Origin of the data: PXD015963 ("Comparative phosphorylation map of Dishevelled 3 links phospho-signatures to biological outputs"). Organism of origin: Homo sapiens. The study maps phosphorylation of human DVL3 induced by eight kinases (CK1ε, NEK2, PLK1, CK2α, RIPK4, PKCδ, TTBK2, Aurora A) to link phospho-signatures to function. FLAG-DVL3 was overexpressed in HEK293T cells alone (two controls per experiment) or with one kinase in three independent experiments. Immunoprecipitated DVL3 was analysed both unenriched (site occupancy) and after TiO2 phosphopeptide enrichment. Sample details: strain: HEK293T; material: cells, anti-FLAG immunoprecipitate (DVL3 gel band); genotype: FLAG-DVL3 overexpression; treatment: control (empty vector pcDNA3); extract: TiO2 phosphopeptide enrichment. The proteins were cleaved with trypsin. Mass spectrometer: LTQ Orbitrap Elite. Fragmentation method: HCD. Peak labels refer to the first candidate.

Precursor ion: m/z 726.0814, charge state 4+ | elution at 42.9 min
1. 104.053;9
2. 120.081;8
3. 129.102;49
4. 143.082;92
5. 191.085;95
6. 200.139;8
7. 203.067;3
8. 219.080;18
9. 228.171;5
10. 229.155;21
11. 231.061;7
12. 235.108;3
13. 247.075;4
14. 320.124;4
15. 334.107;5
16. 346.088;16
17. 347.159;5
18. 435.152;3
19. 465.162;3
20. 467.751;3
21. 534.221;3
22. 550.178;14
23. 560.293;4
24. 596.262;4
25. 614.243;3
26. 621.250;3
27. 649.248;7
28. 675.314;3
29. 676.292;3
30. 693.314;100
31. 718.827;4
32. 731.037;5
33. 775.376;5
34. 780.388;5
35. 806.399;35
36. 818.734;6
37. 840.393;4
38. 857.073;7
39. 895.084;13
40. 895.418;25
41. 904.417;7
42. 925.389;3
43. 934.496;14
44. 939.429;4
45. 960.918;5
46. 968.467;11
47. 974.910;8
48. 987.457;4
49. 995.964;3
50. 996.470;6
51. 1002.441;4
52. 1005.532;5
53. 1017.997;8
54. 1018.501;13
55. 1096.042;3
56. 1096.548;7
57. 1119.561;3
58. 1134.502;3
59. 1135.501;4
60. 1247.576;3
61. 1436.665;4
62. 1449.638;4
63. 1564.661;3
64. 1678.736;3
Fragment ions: y5 (596.262), y6 +P (693.314), y6^2+ (347.159), y7 +L (806.399), y8 +K (934.496), y8^2+ (467.751), y9 +A (1005.532), y10^2+ +N (560.293), y12^2+ +DD (675.314), y13 +S (1436.665), y13^2+ (718.827), y14^2+ +I (775.376), y16^2+ +EE (904.417), y17^2+ +K (968.467), y18^2+ +V (1017.997), y20^2+ +GV (1096.042), y20^3+ (731.037), y24^3+ (895.084), b2 +SM (219.080), b3 +D (334.107), y6-NH3 (676.292), y16-H2O^2+ (895.418), a2 (191.085), internal AK (200.139), internal SD (203.067), internal VK (228.171), internal DD (231.061), internal MD (247.075), internal DFG (320.124), internal DDD (346.088), internal DDFG (435.152), imm M (104.053), imm F (120.081), y18^2+ M+1 (1018.501), y20^2+ M+1 (1096.548)
Possible sequences:
* SMDDDFGVVKEEISDDNAKLPCFNGR (confidence 99%)
Molecular formula: C122H189N33O45S2 | Precursor mass error: +0.3 ppm | Matched intensity: 63% | Backbone bonds with an ion: 15 of 25 | Source protein: Segment polarity protein dishevelled homolog DVL-3 (DVL3, Q92997) | Taxon: Homo sapiens | Order not fixed by the main ion series: S1-M2, D4-F6, G7-V8, C22-R26